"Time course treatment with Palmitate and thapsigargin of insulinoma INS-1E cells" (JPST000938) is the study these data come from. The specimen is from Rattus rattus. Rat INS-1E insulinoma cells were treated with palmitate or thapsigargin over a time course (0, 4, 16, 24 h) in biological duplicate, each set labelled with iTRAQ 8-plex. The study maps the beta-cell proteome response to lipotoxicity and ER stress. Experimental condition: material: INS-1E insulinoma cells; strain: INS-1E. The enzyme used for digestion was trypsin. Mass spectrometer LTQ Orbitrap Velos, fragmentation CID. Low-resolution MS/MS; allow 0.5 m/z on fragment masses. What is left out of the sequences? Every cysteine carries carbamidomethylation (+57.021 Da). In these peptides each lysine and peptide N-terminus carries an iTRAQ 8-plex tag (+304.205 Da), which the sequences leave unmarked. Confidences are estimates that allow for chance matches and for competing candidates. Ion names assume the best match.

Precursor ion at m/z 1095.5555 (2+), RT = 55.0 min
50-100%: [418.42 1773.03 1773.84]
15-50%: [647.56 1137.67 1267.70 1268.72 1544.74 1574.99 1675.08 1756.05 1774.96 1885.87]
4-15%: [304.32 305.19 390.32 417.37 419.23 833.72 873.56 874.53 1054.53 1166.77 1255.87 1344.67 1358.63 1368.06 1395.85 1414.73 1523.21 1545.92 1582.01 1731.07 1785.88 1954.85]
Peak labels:
1773.84  y14 isotope
1773.03  y14
418.42  b1
1137.67  b7
647.56  y5
1756.05  y14-NH3
1574.99  y12
1267.70  y10
1414.73  y11
419.23  b1 isotope
304.32  y2
873.56  y7-NH3
1166.77  y9
874.53  y7-NH3 isotope
1785.88  b12
390.32  a1
Rank 1: IPTCFTLYQDEITER
Conf.: confident
Modifications: only the fixed ones
Calculated mass: 2189.0981 Da
Bond coverage: 9 of 14
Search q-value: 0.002
Observed mass: 2189.096 Da
Residues whose order the peaks leave open: P2-T3, Y8-D10, E11-I12, E14-R15